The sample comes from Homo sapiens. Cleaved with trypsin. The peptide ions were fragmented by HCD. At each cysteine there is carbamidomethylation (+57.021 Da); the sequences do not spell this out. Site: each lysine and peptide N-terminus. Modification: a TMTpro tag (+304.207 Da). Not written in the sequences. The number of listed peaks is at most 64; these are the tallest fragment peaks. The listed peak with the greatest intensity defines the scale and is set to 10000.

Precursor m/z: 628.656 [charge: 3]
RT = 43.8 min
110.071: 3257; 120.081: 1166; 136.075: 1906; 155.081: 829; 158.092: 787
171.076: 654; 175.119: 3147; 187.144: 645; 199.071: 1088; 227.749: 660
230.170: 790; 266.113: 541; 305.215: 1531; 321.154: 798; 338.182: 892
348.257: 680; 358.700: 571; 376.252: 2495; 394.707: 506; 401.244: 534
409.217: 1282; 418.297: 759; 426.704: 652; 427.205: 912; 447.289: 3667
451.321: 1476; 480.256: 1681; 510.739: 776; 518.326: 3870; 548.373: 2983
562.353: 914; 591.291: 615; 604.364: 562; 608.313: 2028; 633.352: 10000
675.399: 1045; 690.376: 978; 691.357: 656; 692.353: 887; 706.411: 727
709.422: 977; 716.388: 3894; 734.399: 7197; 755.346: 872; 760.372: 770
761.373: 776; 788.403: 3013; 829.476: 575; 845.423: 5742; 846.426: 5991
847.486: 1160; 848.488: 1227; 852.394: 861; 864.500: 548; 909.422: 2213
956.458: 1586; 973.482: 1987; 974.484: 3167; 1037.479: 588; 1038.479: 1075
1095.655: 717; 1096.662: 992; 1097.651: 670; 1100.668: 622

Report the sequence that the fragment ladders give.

The precursor has m/z 628.656 and charge 3+, which gives a neutral mass of 1882.946 Da.

Beginning at water plus a proton (19.018), read the y ions from the C-terminus:
y1 175.119: +156.101 = R
y2 338.182: +163.063 = Y
y3 409.217: +71.035 = A
y4 480.256: +71.039 = A
y5 608.313: +128.057 = Q
y6 755.346: +147.033 = M(+15.99)
y7 852.394: +97.048 = P
y8 909.422: +57.028 = G
y9 1037.479: +128.057 = Q
From the final y ion to the full peptide (MH+): 846.47 = a stretch of undetermined residues

Starting from a proton (1.007), the b series reads from the N-terminus:
b1 376.252: +375.245 = A with the terminal +304.21
b2 447.289: +71.037 = A
b3 518.326: +71.037 = A
b4 633.352: +115.026 = D
b5 734.399: +101.047 = T
b6 847.486: +113.087 = L/I

AAADTLQGPM[Oxidation]QAAYR, calculated mass 1882.953 Da, is the peptide that was matched. The steps do not tell L from I, so the letters chosen there are not shown by the ladders.

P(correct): 0.99
Marked peaks: 175.119 y1 +R; 338.182 y2 +Y; 409.217 y3 +A; 480.256 y4 +A; 608.313 y5 +Q; 755.346 y6 +M[Oxidation]; 852.394 y7 +P; 426.704 y7++; 909.422 y8 +G; 1037.479 y9 +Q; 376.252 b1 +A; 447.289 b2 +A; 518.326 b3 +A; 633.352 b4 +D; 734.399 b5 +T; 847.486 b6 +L; 158.092 y1-NH3; 321.154 y2-NH3; 591.291 y5-NH3; 788.403 y7-CH4SO; 394.707 y7-CH4SO++; 845.423 y8-CH4SO; 973.482 y9-CH4SO; 716.388 b5-H2O; 829.476 b6-H2O; 348.257 a1; 155.081 GP internal; 136.075 Y immonium; 305.215 whole tag; 846.426 y8-CH4SO M+1; 848.488 b6 M+1